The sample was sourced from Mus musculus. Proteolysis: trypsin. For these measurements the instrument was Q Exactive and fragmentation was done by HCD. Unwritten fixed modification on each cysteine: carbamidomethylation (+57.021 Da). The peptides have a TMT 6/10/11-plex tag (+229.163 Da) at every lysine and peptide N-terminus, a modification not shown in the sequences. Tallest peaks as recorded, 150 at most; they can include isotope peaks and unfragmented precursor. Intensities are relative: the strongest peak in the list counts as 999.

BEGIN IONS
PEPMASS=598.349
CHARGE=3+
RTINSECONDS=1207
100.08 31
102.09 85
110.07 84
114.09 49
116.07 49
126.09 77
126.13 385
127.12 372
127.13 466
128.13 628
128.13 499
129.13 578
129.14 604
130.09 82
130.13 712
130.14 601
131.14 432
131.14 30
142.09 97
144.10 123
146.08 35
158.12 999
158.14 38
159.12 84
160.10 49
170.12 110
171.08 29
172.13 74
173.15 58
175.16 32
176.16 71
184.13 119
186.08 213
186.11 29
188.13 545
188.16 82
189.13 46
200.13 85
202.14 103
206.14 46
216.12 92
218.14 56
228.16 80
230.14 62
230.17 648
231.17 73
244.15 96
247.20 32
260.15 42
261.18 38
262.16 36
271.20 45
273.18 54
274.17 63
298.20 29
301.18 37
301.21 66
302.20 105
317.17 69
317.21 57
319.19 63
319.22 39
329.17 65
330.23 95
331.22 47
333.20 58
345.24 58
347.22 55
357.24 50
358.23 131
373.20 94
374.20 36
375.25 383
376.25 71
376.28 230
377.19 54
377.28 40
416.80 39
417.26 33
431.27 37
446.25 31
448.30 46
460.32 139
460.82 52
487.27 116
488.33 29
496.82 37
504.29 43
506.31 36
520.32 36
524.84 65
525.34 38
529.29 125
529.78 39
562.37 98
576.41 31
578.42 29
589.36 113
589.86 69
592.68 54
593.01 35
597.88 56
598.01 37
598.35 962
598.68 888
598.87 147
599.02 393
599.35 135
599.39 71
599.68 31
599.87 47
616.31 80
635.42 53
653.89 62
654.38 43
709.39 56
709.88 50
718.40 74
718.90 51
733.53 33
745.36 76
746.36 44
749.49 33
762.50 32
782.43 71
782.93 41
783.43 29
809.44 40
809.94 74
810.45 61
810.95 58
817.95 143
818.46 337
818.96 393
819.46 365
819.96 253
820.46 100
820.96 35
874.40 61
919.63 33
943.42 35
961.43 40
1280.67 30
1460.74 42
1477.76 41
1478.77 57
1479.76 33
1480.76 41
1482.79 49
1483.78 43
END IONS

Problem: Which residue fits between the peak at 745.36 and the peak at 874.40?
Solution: Subtraction gives 129.04, which matches the residue mass of glutamate (E) (129.04).

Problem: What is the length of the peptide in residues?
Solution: The peptide is 9 residues long.

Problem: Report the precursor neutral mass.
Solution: Taking the proton mass 1.00728 off the m/z and then multiplying by 3 gives 1792.025 Da.

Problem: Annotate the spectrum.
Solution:
ion	m/z
y(1) +K	376.28
y(2) +K	733.53
y(3)++ +V	416.80
y(4) +S	919.63
y(4)++	460.32
y(5)++ +E	524.84
y(6)++ +E	589.36
y(7)++ +E	653.89
y(8)++ +E	718.40
b(1) +Q	358.23
b(2) +E	487.27
b(3) +E	616.31
b(4) +E	745.36
b(5) +E	874.40
b(6) +S	961.43
b(8)++ +VK	709.39
b(6)-H2O	943.42
a(1)	330.23
p-NH3+++	592.68
p+++	598.35
intact tag	230.17
reporter ion	126.13
reporter ion	127.12
reporter ion	127.13
reporter ion	128.13
reporter ion	128.13
reporter ion	129.13
reporter ion	129.14
reporter ion	130.13
reporter ion	130.14
reporter ion	131.14
reporter ion	131.14
intact tag M+1	231.17
y(1) M+1	377.28
y(4)++ M+1	460.82
y(5)++ M+1	525.34
y(6)++ M+1	589.86
p-NH3+++ M+1	593.01
p+++ M+1	598.68
p+++ M+2	599.02
p+++ M+3	599.35
y(7)++ M+1	654.38
b(8)++ M+1	709.88
y(8)++ M+1	718.90
b(4) M+1	746.36

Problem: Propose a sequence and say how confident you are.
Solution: QEEEESVKK
Assignment confidence: 99%
Other candidates: nothing close

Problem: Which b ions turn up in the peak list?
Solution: b1, b2, b3, b4, b5, b6 and b8.

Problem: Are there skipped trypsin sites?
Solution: 1 (after K8).